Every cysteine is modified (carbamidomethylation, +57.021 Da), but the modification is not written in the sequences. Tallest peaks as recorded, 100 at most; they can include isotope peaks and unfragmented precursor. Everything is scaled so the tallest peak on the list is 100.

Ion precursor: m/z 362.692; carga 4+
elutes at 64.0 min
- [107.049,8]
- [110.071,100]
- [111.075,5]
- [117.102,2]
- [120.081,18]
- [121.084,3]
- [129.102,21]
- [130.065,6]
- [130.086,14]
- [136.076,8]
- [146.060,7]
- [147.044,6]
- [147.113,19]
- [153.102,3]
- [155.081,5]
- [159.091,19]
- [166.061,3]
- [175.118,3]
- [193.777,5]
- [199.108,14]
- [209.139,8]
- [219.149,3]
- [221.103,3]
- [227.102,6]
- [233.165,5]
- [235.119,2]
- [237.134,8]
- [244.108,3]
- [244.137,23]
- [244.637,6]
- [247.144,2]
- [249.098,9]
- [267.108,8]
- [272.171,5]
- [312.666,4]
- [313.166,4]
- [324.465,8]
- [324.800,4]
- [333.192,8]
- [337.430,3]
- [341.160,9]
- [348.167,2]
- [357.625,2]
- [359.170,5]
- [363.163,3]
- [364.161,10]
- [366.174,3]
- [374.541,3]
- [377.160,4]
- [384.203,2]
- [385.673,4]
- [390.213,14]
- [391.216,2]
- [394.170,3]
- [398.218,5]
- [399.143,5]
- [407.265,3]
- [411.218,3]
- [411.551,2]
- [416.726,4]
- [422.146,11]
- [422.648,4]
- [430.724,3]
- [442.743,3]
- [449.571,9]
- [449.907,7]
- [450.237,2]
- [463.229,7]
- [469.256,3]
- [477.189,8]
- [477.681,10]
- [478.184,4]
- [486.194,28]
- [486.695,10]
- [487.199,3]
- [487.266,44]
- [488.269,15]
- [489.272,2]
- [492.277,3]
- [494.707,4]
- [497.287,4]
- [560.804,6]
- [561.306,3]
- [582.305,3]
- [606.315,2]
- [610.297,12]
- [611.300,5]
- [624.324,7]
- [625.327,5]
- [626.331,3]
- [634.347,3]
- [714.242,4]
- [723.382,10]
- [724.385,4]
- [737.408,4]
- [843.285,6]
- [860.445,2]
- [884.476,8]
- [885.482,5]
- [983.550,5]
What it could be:
1) TPEHVFIHPGWK (99%)
Calculated mass: 1446.7408 Da
Source protein: Complement C1s subcomponent (C1S, P09871)
Protein positions: 504-515
Stretches of unproven order: none
Fragment annotation: [(147.113, "y1"), (333.192, "y2"), (390.213, "y3"), (487.266, "y4"), (244.137, "y4^2"), (624.324, "y5"), (312.666, "y5^2"), (737.408, "y6"), (884.476, "y7"), (442.743, "y7^2"), (983.550, "y8"), (492.277, "y8^2"), (560.804, "y9^2"), (313.166, "y10^4"), (449.571, "y11^3"), (337.430, "y11^4"), (199.108, "b2"), (129.102, "y1-18"), (130.086, "y1-17"), (469.256, "y4-18"), (155.081, "internal-PG"), (209.139, "internal-HV-28"), (219.149, "internal-VF-28"), (227.102, "internal-PE"), (235.119, "internal-HP"), (237.134, "internal-HV"), (244.108, "internal-GW"), (247.144, "internal-VF"), (249.098, "internal-EH-18"), (267.108, "internal-EH"), (341.160, "internal-PGW"), (348.167, "internal-EHV-18"), (364.161, "internal-PEH"), (366.174, "internal-EHV"), (384.203, "internal-HVF"), (398.218, "internal-FIH"), (463.229, "internal-PEHV"), (497.287, "internal-HVFI"), (610.297, "internal-PEHVF"), (723.382, "internal-PEHVFI"), (110.071, "immonium H"), (120.081, "immonium F"), (159.091, "immonium W"), (111.075, "immonium H M+1"), (121.084, "immonium F M+1"), (244.637, "y4^2 M+1"), (391.216, "y3 M+1"), (449.907, "y11^3 M+1"), (450.237, "y11^3 M+2"), (488.269, "y4 M+1"), (489.272, "y4 M+2"), (561.306, "y9^2 M+1"), (611.300, "internal-PEHVF M+1"), (625.327, "y5 M+1"), (626.331, "y5 M+2"), (724.385, "internal-PEHVFI M+1"), (885.482, "y7 M+1")]

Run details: The sample was taken from Homo sapiens. Acquired with HCD fragmentation.